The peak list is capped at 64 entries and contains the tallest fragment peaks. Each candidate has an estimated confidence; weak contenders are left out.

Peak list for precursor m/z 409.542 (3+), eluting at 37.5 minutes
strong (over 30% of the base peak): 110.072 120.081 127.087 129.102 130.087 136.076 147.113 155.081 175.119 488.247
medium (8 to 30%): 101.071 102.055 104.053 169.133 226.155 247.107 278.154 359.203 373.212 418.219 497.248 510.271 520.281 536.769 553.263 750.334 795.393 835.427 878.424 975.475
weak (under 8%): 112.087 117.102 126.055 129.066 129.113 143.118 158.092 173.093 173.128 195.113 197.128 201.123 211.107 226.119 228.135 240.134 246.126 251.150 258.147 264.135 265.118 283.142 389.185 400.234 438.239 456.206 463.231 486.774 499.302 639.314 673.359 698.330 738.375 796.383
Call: GPPPKDDMELK
How sure: very strong
Also possible: none in contention
Mods: none; Bonds covered: 6 of 10
Labelled peaks: 102.055 -> imm E, 104.053 -> imm M, 127.087 -> a2, 129.102 -> y1-18, 130.087 -> y1-17, 147.113 -> y1, 155.081 -> b2, 456.206 -> internal-PKDD, 488.247 -> y8(2+), 520.281 -> y4, 536.769 -> y9(2+), 553.263 -> internal-PPKDD, 750.334 -> y6, 878.424 -> y7, 975.475 -> y8

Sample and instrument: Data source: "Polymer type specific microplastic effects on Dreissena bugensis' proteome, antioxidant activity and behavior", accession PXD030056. The sample analysed here came from Dreissena rostriformis bugensis. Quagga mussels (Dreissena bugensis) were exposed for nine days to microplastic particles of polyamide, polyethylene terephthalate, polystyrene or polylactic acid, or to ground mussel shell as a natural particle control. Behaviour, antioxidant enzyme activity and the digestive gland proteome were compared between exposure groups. Conditions of this sample: material: digestive gland. Digest: trypsin. The experiment used Q Exactive HF-X as its mass spectrometer.